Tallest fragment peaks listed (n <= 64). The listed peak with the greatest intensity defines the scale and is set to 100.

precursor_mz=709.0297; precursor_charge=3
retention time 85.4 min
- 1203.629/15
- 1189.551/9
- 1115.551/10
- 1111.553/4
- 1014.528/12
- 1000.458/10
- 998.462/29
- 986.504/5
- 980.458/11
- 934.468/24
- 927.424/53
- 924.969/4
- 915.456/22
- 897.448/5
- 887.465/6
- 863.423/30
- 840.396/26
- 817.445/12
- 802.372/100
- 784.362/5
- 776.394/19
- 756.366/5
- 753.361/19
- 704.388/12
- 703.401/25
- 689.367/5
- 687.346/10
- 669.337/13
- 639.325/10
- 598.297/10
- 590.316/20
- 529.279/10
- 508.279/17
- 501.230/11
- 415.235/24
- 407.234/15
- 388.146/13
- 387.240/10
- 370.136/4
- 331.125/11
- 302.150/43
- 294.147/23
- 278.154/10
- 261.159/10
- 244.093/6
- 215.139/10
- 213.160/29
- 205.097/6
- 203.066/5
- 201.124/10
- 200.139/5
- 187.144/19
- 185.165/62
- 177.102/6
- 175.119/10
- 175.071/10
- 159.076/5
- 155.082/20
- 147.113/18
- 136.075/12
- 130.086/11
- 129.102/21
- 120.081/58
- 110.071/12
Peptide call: VLPGFLGGSADLASSNMTLM(+15.99)K
Chance of being right: 0.99
Runners-up: -
Mods: oxidation on M20 | Molecular formula: C92H153N23O30S2 | Precursor error: +3.6 ppm | Matched intensity: 51% | Order taken from the database: V1-L2, P3-D11
Matched peaks: 120.081 (immonium F); 129.102 (y1-H2O+); 130.086 (y1-NH3+); 147.113 (y1+); 185.165 (a2+); 213.160 (b2+); 294.147 (y2+); 302.150 (int. PGF); 331.125 (int. GSAD); 407.234 (y3+); 415.235 (int. LPGF); 508.279 (y4+); 529.279 (int. PGFLGG); 639.325 (y5+); 689.367 (y6-CH4SO+); 753.361 (y6+); 776.394 (y7-CH4SO+); 840.396 (y7+); 927.424 (y8+); 934.468 (y9-CH4SO+); 980.458 (y9-H2O+); 998.462 (y9+); 1014.528 (b11+); 1111.553 (y10+)

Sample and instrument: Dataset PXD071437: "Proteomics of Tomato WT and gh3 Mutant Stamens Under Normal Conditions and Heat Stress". The analysed material came from Solanum lycopersicum. enzyme=trypsin. Source instrument: Q Exactive.